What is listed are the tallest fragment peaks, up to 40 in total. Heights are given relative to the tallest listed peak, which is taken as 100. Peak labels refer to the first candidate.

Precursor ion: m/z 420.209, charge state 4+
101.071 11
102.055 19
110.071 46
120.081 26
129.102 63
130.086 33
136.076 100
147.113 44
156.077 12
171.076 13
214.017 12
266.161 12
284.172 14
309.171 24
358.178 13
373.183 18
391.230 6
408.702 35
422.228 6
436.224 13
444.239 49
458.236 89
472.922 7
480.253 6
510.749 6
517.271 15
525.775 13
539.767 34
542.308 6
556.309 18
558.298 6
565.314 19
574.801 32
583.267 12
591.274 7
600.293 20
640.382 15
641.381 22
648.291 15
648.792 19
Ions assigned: 147.11 is y(1) | 284.17 is y(2) | 600.29 is y(5) | 373.18 is b(3) | 358.18 is b(6)^2 | 408.70 is b(7)^2 | 458.24 is b(8)^2 | 539.77 is b(9)^2 | 591.27 is b(10)^2 | 648.29 is b(11)^2 | 129.10 is y(1)-18 | 130.09 is y(1)-17 | 266.16 is y(2)-18 | 480.25 is y(4)-17 | 583.27 is y(5)-17 | 102.06 is imm E | 110.07 is imm H | 136.08 is imm Y | 648.79 is b(11)^2 M+1
Call: TRDGERTVYCNVHK [99%]
Modifications: none
Theoretical neutral mass: 1676.8053 Da
Explained intensity: 65%
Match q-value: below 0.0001
From protein: Transcription intermediary factor 1-beta (Trim28, Q62318)

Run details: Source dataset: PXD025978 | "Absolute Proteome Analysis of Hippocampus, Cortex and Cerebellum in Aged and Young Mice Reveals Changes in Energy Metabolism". Species sampled: Mus musculus. Experimental condition: strain: C57BL/10J; extract: SDS lysate, MED FASP LysC and trypsin digest. The protease used was trypsin. Tandem mass spectra were obtained on Q Exactive HF by means of HCD fragmentation.